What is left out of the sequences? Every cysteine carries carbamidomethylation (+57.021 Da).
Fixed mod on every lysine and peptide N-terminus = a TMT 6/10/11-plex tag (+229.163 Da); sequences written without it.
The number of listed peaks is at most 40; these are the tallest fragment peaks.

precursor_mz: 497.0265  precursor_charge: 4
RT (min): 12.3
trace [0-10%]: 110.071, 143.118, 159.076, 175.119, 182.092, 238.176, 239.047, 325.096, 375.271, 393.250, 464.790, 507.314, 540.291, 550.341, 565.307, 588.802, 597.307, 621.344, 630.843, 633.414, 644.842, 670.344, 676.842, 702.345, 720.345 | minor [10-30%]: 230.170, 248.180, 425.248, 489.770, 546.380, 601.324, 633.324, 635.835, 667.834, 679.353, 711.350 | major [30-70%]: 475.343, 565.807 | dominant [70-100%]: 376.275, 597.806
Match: KM(ox)DETDASSAVK
Reliability: high, 99%
Other candidates: n/a
Formula: C75[13C]12H148N17[15N]3O29S
Calculated monoisotopic mass: 1984.0755 Da
Mass error: +0.7 ppm
Explained intensity: 64%
Bonds covered: 9 of 11
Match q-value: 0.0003
Observed mass: 1984.077 Da
Order taken from the database: K1-D3
Explained peaks: [(159.076, "int. AS"), (230.170, "cleaved tag"), (238.176, "y2^2+"), (376.275, "y1"), (425.248, "b3^2+"), (475.343, "y2"), (489.770, "b4^2+"), (540.291, "b5^2+"), (546.380, "y3"), (588.802, "b6-H2O^2+"), (597.806, "b6^2+"), (633.324, "b7^2+"), (633.414, "y4"), (667.834, "b8-H2O^2+"), (676.842, "b8^2+"), (711.350, "b9-H2O^2+")]

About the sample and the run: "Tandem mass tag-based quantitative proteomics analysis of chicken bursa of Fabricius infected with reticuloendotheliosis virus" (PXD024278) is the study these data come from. Organism of origin: Gallus gallus. Sample conditions: strain: specific-pathogen-free chicken; material: bursa of Fabricius; fraction: 8. Proteins were proteolysed with trypsin. Note that the data were acquired on Q Exactive Plus with HCD fragmentation.